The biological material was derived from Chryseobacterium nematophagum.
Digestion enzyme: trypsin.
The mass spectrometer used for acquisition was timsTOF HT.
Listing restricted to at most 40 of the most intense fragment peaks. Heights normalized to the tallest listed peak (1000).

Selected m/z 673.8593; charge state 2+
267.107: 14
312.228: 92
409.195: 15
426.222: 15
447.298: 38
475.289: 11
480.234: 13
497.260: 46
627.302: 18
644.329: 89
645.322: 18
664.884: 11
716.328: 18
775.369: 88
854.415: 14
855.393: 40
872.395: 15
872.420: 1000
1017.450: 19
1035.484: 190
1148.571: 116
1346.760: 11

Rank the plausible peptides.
{"VVLYPMFAHNR": 0.99}

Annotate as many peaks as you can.
312.228	b3
409.195	y3-17
426.222	y3
447.298	a4
475.289	b4
480.234	y4-17
497.260	y4
627.302	y5-17
644.329	y5
775.369	y6
855.393	y7-17
872.420	y7
1035.484	y8
1148.571	y9

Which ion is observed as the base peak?
You are looking at y7 at m/z 872.420, which corresponds to the last 7 residues (PMFAHNR), charge 1+.